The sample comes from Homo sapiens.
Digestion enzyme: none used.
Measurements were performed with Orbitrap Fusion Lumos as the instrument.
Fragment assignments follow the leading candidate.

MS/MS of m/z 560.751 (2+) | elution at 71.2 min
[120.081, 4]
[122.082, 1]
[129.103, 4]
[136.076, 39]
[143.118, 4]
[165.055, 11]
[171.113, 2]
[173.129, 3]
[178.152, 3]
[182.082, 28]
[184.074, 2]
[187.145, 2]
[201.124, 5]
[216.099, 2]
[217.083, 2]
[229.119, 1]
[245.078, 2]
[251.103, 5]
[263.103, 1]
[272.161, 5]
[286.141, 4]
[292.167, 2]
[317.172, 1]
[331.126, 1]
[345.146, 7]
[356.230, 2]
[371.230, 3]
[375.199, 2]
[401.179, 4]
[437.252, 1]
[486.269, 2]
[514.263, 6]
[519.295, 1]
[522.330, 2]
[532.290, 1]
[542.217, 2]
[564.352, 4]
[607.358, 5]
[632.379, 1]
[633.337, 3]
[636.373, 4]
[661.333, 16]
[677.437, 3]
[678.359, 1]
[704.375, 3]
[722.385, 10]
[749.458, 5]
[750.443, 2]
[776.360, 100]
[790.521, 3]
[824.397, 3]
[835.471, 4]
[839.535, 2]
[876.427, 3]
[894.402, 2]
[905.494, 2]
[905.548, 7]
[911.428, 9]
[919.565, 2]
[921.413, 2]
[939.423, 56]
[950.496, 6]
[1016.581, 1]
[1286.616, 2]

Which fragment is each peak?
120.08 is imm F, 136.08 is imm Y, 182.08 is y_1, 217.08 is a_2, 245.08 is b_2, 263.10 is internal FD, 345.15 is y_2, 401.18 is b_3, 486.27 is a_4, 514.26 is b_4, 532.29 is internal RIFD, 633.34 is a_5, 661.33 is b_5, 776.36 is b_6, 876.43 is y_6, 911.43 is a_7, 921.41 is b_7-H2O, 939.42 is b_7

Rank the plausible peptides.
DERIFDYY [very strong]
Another precursor seems to contribute: GLDIDGIYRV, charge 2, m/z 560.80; its peaks: 171.11 is b_2, 286.14 is b_3, 437.25 is y_3, 607.36 is y_5, 722.39 is y_6, 835.47 is y_7, 950.50 is y_8